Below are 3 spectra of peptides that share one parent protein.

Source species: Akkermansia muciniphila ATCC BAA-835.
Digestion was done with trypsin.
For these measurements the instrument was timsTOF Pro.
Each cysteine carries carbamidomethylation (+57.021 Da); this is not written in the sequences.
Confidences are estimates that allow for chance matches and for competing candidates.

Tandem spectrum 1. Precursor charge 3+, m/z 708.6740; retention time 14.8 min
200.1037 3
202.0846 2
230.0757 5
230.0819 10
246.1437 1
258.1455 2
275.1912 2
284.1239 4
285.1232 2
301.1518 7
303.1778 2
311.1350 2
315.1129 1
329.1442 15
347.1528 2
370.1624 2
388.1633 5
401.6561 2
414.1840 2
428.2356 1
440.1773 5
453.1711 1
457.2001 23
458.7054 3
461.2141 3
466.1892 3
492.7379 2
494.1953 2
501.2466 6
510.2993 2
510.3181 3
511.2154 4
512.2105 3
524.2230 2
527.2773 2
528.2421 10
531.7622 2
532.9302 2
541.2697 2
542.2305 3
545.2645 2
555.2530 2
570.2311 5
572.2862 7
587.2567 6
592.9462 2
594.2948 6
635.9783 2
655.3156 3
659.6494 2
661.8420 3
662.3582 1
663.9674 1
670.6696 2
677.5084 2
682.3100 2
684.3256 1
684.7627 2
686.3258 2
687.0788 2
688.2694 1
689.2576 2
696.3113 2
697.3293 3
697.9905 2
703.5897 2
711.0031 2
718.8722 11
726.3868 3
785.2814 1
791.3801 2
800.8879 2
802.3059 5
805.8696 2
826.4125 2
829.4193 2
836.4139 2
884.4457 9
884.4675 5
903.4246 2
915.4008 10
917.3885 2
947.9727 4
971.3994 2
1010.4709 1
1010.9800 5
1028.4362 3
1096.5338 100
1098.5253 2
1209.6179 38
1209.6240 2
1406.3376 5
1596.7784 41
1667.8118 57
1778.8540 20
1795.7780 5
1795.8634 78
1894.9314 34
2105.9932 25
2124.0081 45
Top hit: DNVQACNILPDGTSEHVVR
Posterior probability: 0.99
Peaks accounted for: y4 510.3181; y6 726.3868; y8 884.4675; y10 1096.5338; y11 1209.6240; y13^2 718.8722; y14 1596.7784; y15 1667.8118; y16 1795.8634; y17 1894.9314; y17^2 947.9727; b2 230.0757; b3 329.1442; b4 457.2001; b5 528.2421; b6 688.2694; b7 802.3059; b8 915.4008; y16-NH3 1778.8540; b3-H2O 311.1350; b4-NH3 440.1773; b5-NH3 511.2154; b7-NH3 785.2814; b9-H2O 1010.4709; a2 202.0846; a3 301.1518; precursor 2124.0081; int. QA 200.1037; int. CNI 388.1633; int. CNIL 501.2466

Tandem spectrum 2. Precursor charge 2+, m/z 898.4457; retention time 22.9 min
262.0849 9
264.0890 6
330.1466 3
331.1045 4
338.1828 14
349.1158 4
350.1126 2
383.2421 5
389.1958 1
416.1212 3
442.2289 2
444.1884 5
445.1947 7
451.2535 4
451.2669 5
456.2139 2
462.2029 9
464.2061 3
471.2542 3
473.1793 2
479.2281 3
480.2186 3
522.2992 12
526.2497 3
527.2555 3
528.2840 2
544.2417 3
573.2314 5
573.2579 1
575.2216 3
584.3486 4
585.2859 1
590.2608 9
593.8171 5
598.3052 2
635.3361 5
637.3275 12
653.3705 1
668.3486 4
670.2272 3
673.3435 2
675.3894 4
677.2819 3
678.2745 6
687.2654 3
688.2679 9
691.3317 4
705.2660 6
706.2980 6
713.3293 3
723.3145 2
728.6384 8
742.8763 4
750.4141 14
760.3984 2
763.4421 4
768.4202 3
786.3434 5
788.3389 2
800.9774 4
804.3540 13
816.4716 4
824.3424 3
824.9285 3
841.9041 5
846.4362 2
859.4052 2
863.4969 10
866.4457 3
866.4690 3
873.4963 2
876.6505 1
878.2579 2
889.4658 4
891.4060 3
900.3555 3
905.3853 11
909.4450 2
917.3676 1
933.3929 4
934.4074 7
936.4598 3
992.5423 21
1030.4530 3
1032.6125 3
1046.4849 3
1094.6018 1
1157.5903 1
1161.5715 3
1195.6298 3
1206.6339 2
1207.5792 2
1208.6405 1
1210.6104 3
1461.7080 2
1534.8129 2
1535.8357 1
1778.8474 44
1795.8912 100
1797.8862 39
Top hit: M[Oxidation]NSLQDVEIIDALYR
Posterior probability: 0.99
Peaks accounted for: y2 338.1828; y3 451.2669; y4 522.2992; y5 637.3275; y6 750.4141; y7 863.4969; y8 992.5423; y10 1206.6339; y13 1534.8129; y14^2 824.9285; b2 262.0849; b3 349.1158; b4 462.2029; b5 590.2608; b7 804.3540; b8 933.3929; b9 1046.4849; b3-H2O 331.1045; b4-H2O 444.1884; b5-NH3 573.2314; b6-H2O 687.2654; b6-NH3 688.2679; b7-H2O 786.3434; precursor-CH4SO^2 866.4457; precursor 1795.8912

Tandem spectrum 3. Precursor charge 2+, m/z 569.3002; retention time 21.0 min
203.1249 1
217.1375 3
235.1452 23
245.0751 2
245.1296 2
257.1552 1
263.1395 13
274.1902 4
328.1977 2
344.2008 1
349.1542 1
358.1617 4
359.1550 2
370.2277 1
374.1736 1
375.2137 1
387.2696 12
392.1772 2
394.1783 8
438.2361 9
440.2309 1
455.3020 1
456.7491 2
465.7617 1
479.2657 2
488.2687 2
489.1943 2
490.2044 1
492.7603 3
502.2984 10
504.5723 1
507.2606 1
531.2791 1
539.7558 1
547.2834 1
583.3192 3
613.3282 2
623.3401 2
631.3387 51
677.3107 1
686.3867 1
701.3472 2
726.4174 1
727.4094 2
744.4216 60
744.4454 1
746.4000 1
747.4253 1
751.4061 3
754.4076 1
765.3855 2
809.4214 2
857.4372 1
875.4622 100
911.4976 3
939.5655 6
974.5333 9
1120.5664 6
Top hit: YVMLEDLVR
Posterior probability: 0.99
Peaks accounted for: y2 274.1902; y3 387.2696; y4 502.2984; y5 631.3387; y6 744.4216; y7 875.4622; y7^2 438.2361; y8 974.5333; b2 263.1395; b3 394.1783; b4 507.2606; y5-H2O 613.3282; y6-H2O 726.4174; b2-H2O 245.1296; a2 235.1452; a4 479.2657; int. ED 245.0751; int. VML 344.2008; int. LED 358.1617; int. MLE 374.1736

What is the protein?
Polyphosphate kinase (ppk, B2UQN5).

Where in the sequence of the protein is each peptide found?
YVMLEDLVR (193-201), MNSLQDVEIIDALYR (529-543), DNVQACNILPDGTSEHVVR (639-657).

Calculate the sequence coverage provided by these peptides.
Coverage = 43/695 residues = 6%.